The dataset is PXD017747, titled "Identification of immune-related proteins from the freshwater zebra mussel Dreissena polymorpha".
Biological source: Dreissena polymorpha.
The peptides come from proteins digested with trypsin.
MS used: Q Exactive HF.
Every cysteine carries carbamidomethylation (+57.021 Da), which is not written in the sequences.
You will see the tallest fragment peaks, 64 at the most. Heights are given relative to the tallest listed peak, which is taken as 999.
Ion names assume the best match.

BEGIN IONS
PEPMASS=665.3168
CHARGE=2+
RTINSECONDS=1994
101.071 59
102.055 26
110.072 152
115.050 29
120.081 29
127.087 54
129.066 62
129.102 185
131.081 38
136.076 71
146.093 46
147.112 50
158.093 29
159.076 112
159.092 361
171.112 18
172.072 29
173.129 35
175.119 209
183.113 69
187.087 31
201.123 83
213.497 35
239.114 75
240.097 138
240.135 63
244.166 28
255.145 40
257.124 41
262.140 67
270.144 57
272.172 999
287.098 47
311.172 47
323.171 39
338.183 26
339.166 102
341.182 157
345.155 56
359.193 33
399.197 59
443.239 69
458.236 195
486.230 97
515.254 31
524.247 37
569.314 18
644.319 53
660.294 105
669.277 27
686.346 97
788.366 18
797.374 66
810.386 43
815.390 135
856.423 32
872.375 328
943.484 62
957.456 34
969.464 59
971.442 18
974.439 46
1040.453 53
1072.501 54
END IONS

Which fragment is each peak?
175.119	y1 +R
272.172	y2 +P
458.236	y4 +AD
515.254	y5 +G
788.366	y7 +CI
974.439	y9 +AD
257.124	b2 +QQ
158.093	y1-NH3
255.145	y2-NH3
239.114	b2-H2O
240.097	b2-NH3
338.183	b3-H2O
339.166	b3-NH3
524.247	b5-H2O
1040.453	b10-H2O
101.071	a1

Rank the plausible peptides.
QQVADCIGADPR
Certainty: 99%
Not ruled out: none in contention

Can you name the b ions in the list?
b2.